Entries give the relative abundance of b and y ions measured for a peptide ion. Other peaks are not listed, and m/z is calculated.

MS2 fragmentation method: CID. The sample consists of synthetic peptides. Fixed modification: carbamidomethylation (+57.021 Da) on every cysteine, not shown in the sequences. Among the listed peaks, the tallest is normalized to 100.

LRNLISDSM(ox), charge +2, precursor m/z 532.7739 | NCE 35
166.053 7% [y1];
249.163 1% [b4++];
253.085 18% [y2];
270.192 2% [b2];
349.221 1% [b6++];
368.112 6% [y3];
384.235 2% [b3];
406.735 1% [b7++];
450.251 2% [b8++];
455.144 52% [y4];
476.232 1% [y8++];
497.319 13% [b4];
568.228 10% [y5];
610.404 100% [b5];
681.312 1% [y6];
697.436 15% [b6];
795.355 3% [y7];
812.462 18% [b7];
899.495 15% [b8];
951.456 1% [y8]

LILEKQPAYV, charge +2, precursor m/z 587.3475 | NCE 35
227.175 21% [b2];
281.150 18% [y2];
299.202 1% [b5++];
340.259 6% [b3];
352.187 1% [y3];
353.200 1% [y6++];
363.231 1% [b6++];
447.276 3% [b8++];
449.239 23% [y4];
469.302 12% [b4];
474.263 36% [y8++];
528.808 100% [b9++];
530.805 4% [y9++];
577.298 8% [y5];
597.397 3% [b5];
705.393 15% [y6];
725.456 21% [b6];
822.508 1% [b7];
834.436 17% [y7];
893.545 30% [b8];
947.520 63% [y8];
1056.609 5% [b9];
1060.604 1% [y9]

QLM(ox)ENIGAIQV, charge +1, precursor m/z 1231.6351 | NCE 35
389.185 1% [b3];
487.287 2% [y5];
518.228 2% [b4];
600.372 7% [y6];
632.271 5% [b5];
714.414 5% [y7];
745.355 19% [b6];
802.376 4% [b7];
843.457 4% [y8];
873.413 21% [b8];
986.498 100% [b9];
990.492 4% [y9];
1103.577 1% [y10];
1114.556 45% [b10]

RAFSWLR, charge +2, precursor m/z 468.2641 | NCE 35
175.119 55% [y1];
228.146 2% [b2];
288.203 3% [y2];
324.666 4% [b5++];
375.214 5% [b3];
381.208 1% [b6++];
390.214 1% [y6++];
462.246 11% [b4];
474.282 4% [y3];
561.314 9% [y4];
648.325 59% [b5];
708.383 33% [y5];
761.409 100% [b6];
779.420 55% [y6]

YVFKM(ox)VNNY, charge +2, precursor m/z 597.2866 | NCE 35
182.081 8% [y1];
263.139 37% [b2];
296.124 18% [y2];
343.173 1% [b5++];
410.167 32% [y3];
410.207 32% [b3];
449.728 5% [b7++];
466.221 14% [y7++];
506.750 100% [b8++];
509.235 6% [y4];
515.755 6% [y8++];
538.302 7% [b4];
656.271 5% [y5];
685.338 6% [b5];
784.366 66% [y6];
784.406 66% [b6];
898.449 37% [b7];
931.434 92% [y7];
1012.492 15% [b8];
1030.503 4% [y8]

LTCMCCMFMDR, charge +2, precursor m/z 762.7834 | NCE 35
215.139 1% [b2];
290.146 4% [y2];
350.151 1% [y5++];
375.170 33% [b3];
421.186 8% [y3];
430.167 1% [y6++];
506.210 2% [b4];
510.182 3% [y7++];
568.255 16% [y4];
575.702 30% [y8++];
655.717 48% [y9++];
666.241 7% [b5];
699.295 14% [y5];
706.241 44% [y10++];
826.271 5% [b6];
859.326 18% [y6];
957.312 6% [b7];
1019.357 31% [y7];
1104.380 6% [b8];
1150.397 100% [y8];
1235.421 4% [b9];
1310.428 9% [y9];
1350.448 15% [b10]

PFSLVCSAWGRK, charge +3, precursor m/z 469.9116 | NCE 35
147.113 2% [y1];
152.111 1% [y2++];
245.128 16% [b2];
273.661 6% [y4++];
303.214 2% [y2];
309.180 3% [y5++];
332.160 5% [b3];
352.696 7% [y6++];
360.235 11% [y3];
432.711 12% [y7++];
445.245 9% [b4];
482.245 14% [y8++];
538.787 16% [y9++];
544.313 9% [b5];
546.315 22% [y4];
582.303 100% [y10++];
617.352 22% [y5];
631.311 3% [b11++];
655.837 88% [y11++];
704.344 8% [b6];
704.384 8% [y6];
791.376 3% [b7];
862.413 2% [b8];
864.414 2% [y7];
963.483 1% [y8];
1048.492 1% [b9];
1076.567 1% [y9]

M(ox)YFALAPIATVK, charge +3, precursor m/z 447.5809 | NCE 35
147.113 3% [y1];
174.118 1% [y3++];
246.181 7% [y2];
266.179 1% [y5++];
311.106 1% [b2];
314.705 100% [y6++];
347.229 3% [y3];
350.224 9% [y7++];
418.266 5% [y4];
442.284 2% [y9++];
458.174 8% [b3];
529.212 5% [b4];
531.350 4% [y5];
597.350 1% [y11++];
628.403 24% [y6];
642.296 29% [b5];
699.440 2% [y7];
713.333 63% [b6];
810.385 1% [b7];
812.524 1% [y8];
883.561 1% [y9]